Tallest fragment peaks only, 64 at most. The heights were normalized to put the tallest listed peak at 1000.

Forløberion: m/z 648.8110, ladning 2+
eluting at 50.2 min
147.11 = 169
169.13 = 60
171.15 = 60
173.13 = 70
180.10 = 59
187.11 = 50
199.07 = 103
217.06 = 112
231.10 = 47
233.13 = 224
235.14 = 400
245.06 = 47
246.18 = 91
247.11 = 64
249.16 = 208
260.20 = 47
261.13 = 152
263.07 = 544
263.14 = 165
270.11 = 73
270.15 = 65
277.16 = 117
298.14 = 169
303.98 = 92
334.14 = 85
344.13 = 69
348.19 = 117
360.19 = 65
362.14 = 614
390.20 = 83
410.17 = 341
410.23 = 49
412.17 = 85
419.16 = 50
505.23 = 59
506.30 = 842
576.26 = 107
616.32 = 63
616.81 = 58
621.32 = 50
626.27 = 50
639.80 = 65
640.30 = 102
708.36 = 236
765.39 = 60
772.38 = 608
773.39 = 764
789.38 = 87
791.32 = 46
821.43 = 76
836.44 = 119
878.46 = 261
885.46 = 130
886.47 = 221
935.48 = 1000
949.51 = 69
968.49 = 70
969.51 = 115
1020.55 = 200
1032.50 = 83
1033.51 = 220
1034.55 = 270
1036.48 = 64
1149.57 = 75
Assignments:
- 147.11: y1 +K
- 246.18: y2 +V
- 506.30: y4 +PY
- 621.32: y5 +D
- 708.36: y6 +S
- 821.43: y7 +L
- 878.46: y8 +G
- 935.48: y9 +G
- 1034.55: y10 +V
- 1149.57: y11 +D
- 263.07: b2 +M[Oxidation]D
- 362.14: b3 +V
- 419.16: b4 +G
- 791.32: b8
- 199.07: b2-CH4SO
- 245.06: b2-H2O
- 298.14: b3-CH4SO
- 344.13: b3-H2O
- 334.14: a3
- 616.81: prec-CH4SO²⁺
- 639.80: prec-H2O²⁺
- 640.30: prec-NH3²⁺
- 360.19: int(PYV)
Proposed peptide: M[Oxidation]DVGGLSDPYVK (0.99)
PTMs: oxidation on M1
Mass error: +0.5 ppm
Intensity explained: 47%
Order taken from the database: P9-Y10
Further peaks fit a co-eluting peptide: YVM[Oxidation]LPVADQDK [z=2] - b2 263.14, y3 390.20, b3 410.17, y5 576.26, y7 772.38, y8 885.46, y9 1032.50

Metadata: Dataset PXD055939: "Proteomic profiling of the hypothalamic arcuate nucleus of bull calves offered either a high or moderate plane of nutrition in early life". Source organism: Bos taurus. Protease for the digest: trypsin. Mass spectrometer: Q Exactive HF. Fragmentation method: HCD.